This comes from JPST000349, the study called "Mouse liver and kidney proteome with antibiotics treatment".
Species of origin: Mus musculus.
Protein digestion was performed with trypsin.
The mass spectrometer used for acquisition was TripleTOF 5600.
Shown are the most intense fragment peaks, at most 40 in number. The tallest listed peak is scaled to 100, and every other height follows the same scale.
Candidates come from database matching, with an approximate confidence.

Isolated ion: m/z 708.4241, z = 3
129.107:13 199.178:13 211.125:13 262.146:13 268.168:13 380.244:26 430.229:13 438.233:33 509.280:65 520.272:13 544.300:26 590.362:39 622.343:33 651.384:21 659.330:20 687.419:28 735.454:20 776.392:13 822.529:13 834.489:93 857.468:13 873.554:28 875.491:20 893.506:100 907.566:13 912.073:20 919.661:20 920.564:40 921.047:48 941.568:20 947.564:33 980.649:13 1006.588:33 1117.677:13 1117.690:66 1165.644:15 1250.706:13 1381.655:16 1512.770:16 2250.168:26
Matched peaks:
| m/z | ion |
|---|---|
| 438.233 | y3 +YQK |
| 509.280 | y4 +A |
| 893.506 | y8 |
| 1006.588 | y9 +L |
| 1250.706 | y11 +PF |
| 873.554 | b9 |
| 1117.677 | b11 +PF |
| 875.491 | y8-H2O |
| 834.489 | y15-H2O++ |
| 590.362 | int(PGPKPL) |
Best match: LGIPGPKPLPFLGTILAYQK
Posterior probability: 90%
Alternative assignments: nothing close
Modified residues: none | Molecular formula: C104H167N23O24 | Monoisotopic mass: 2122.2554 Da | Matched intensity: 40% | Source protein: Cytochrome P450 3A13 (Cyp3a13, Q64464) | Protein positions: 36-55 | Organism: Mus musculus